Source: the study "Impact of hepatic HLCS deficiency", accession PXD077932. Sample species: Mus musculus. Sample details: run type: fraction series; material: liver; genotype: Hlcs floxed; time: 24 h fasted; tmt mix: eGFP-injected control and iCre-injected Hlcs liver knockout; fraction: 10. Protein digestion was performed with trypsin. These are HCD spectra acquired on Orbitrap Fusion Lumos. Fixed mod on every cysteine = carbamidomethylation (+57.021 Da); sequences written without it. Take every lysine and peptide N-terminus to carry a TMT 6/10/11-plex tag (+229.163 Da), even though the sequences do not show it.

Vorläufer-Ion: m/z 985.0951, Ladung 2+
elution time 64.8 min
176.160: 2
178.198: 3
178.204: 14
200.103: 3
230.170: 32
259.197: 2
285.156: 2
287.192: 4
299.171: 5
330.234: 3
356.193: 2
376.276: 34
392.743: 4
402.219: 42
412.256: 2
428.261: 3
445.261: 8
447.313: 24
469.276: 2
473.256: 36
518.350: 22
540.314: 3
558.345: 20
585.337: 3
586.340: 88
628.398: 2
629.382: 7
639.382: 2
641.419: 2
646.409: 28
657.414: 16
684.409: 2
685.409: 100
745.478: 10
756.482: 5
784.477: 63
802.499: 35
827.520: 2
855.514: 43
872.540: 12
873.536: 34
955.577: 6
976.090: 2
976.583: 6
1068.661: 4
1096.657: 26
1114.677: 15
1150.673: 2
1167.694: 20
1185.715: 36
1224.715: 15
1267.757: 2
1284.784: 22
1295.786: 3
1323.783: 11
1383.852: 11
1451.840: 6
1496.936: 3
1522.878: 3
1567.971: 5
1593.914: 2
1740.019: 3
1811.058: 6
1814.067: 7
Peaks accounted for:
| m/z | ion |
|---|---|
| 200.103 | int. AQ |
| 230.170 | cleaved tag |
| 259.197 | a1 |
| 285.156 | int. GVQ |
| 287.192 | b1 |
| 299.171 | int. VAQ |
| 356.193 | int. AGVQ |
| 376.276 | y1 |
| 402.219 | b2 |
| 412.256 | int. VAQL |
| 445.261 | a3 |
| 447.313 | y2 |
| 473.256 | b3 |
| 518.350 | y3 |
| 558.345 | a4 |
| 586.340 | b4 |
| 628.398 | y4-H2O |
| 629.382 | y4-NH3 |
| 646.409 | y4 |
| 657.414 | a5 |
| 685.409 | b5 |
| 745.478 | y5 |
| 756.482 | a6 |
| 784.477 | b6 |
| 802.499 | y6 |
| 827.520 | a7 |
| 855.514 | b7 |
| 873.536 | y7 |
| 976.090 | p-H2O 2+ |
| 976.583 | p-NH3 2+ |
| 1068.661 | a9 |
| 1096.657 | b9 |
| 1114.677 | y9 |
| 1150.673 | b10-NH3 |
| 1167.694 | b10 |
| 1185.715 | y10 |
| 1224.715 | b11 |
| 1267.757 | y11-NH3 |
| 1284.784 | y11 |
| 1295.786 | a12 |
| 1323.783 | b12 |
| 1383.852 | y12 |
| 1451.840 | b13 |
| 1496.936 | y13 |
| 1522.878 | b14 |
| 1567.971 | y14 |
| 1593.914 | b15 |
Sequence: GDALVVAQLAGVQAAK
Assignment confidence: 99%
Modifications: only the fixed ones
Molecular formula: C82[13C]8H155N21[15N]2O25
Monoisotopic mass: 1968.1774 Da
Error: -0.9 ppm
Bonds covered: 14 of 15
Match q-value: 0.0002
Source protein: Molybdenum cofactor biosynthesis protein 1 (Mocs1, Q5RKZ7)
Measured neutral mass: 1968.176 Da
Order not shown by the fragments: Q8-L9